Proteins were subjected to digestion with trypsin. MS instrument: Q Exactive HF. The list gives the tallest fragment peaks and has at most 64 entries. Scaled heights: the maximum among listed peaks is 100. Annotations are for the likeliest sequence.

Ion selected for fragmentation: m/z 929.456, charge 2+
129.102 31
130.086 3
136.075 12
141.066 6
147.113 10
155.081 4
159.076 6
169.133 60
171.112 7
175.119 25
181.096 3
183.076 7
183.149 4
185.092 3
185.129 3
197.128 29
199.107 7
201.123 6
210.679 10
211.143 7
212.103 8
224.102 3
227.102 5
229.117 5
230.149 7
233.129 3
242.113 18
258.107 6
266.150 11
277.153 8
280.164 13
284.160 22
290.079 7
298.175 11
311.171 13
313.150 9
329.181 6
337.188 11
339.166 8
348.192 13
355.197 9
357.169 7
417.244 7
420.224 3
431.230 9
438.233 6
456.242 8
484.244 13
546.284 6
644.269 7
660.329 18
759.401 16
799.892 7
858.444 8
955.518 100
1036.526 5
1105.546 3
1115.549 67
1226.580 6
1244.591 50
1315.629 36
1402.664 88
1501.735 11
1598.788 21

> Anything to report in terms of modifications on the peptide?
Yes. Reportable: carbamidomethylation on C9.

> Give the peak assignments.
141.066 is b_2-H2O; 159.076 is b_2; 169.133 is internal PV-CO; 171.112 is internal TP-CO; 175.119 is y_1; 181.096 is internal TP-H2O; 197.128 is internal PV; 199.107 is internal TP; 242.113 is b_3-H2O; 266.150 is internal PVS-H2O; 280.164 is internal TPV-H2O; 284.160 is internal PVS; 290.079 is internal EC(+57.02); 298.175 is internal TPV; 339.166 is b_4-H2O; 355.197 is internal PVSA; 417.244 is y_3; 438.233 is b_5-H2O; 456.242 is b_5; 546.284 is y_4; 644.269 is internal PVSAEC(+57.02); 660.329 is y_5; 759.401 is y_6; 799.892 is y_14^2; 955.518 is y_8; 1115.549 is y_9; 1226.580 is y_10-H2O; 1244.591 is y_10; 1315.629 is y_11; 1402.664 is y_12; 1501.735 is y_13; 1598.788 is y_14

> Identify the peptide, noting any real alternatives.
GTTPVSAEC(+57.02)PVVNELER (confidence 0.99)

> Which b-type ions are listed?
b2 and b5.

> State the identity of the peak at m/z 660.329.
The ion observed at m/z 660.329 is y_5. It represents the last 5 residues (NELER), charge 1+.

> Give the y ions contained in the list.
y1, y3, y4, y5, y6, y8, y9, y10, y11, y12, y13 and y14.